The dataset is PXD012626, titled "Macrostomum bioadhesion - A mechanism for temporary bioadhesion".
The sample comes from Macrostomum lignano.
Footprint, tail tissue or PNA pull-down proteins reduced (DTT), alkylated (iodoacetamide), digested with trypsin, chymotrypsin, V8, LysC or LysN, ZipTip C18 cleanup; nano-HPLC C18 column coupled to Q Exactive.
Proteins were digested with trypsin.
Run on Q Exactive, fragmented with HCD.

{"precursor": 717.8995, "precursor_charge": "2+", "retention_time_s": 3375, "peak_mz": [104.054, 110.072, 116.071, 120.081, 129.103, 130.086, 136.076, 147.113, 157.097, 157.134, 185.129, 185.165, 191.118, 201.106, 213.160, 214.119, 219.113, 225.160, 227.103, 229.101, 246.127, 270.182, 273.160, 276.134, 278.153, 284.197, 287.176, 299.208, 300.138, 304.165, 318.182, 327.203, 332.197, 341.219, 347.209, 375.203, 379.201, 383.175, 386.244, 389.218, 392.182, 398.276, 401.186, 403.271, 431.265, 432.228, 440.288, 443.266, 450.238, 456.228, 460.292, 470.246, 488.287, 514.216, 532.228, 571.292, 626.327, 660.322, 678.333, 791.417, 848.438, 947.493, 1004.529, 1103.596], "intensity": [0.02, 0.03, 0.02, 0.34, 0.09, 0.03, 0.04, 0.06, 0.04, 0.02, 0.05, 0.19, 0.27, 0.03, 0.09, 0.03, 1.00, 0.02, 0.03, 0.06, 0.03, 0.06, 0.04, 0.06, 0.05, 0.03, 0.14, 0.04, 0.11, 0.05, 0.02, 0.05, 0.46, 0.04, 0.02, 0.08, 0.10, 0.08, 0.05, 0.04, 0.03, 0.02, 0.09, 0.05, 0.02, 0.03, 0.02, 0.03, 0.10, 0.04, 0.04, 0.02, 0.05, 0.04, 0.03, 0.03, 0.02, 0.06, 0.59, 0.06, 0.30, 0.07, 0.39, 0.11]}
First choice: FALVGVGLPMATMK (99%)
PTMs: none | Molecular formula: C66H111N15O16S2 | Calculated monoisotopic mass: 1433.7775 Da | Precursor error: +4.9 ppm | Stretches of unproven order: F1-A2, P9-M10
What each peak is: imm(M) (104.05), imm(F) (120.08), y1-H2O (129.10), y1-NH3 (130.09), y1 (147.11), int VG (157.10), int AL-CO (157.13), int AL (185.13), int LV-CO (185.17), a2 (191.12), int PM-CO (201.11), int LV (213.16), int GVG (214.12), b2 (219.11), int PM (229.10), int LVG (270.18), y2 (278.15), int ALV (284.20), int PMA (300.14), int GVGL (327.20), b3 (332.20), int ALVG (341.22), y3 (379.20), int PMAT (401.19), a4 (403.27), b4 (431.27), y4-H2O (432.23), y4 (450.24), a5 (460.29), b5 (488.29), int PMATM (532.23), y6-H2O (660.32), y6 (678.33), y7 (791.42), y8 (848.44), y10 (1004.53), y11 (1103.60)